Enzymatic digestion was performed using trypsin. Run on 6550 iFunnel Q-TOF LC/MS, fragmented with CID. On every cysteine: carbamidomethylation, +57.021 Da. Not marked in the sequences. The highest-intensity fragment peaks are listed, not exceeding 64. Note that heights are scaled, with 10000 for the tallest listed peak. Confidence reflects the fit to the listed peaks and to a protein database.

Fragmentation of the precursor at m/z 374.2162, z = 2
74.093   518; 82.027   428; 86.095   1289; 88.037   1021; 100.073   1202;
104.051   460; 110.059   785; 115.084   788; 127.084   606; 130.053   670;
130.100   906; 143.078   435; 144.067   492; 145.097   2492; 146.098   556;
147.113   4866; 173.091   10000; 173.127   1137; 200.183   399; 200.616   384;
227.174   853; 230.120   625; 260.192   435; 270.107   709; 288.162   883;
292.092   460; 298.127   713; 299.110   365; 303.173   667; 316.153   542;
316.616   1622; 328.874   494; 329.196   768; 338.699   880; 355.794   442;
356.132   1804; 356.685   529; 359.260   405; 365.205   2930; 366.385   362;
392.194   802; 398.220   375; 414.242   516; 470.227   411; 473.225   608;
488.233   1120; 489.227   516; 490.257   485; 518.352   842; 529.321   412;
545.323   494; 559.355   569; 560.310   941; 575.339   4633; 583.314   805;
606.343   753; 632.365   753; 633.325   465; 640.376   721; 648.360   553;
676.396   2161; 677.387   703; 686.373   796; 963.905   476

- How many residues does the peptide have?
  The peptide is 7 residues long.

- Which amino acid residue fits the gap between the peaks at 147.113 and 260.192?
  Difference 113.079, in line with leucine or isoleucine (L/I) (residue mass 113.084).

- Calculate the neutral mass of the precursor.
  746.418 Da, calculated as (m/z − 1.00728) × 2.

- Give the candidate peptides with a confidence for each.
  ATDTVIK (high, 90%)

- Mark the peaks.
    173.091 b2
  147.113 y1
  575.339 y5
  365.205 precursor-H2O^2
  145.097 a2
  676.396 y6
  86.095 L/I immonium
  488.233 b5
  338.699 y6^2
  583.314 b6-H2O
  270.107 b3-H2O
  260.192 y2
  470.227 b5-H2O
  359.260 y3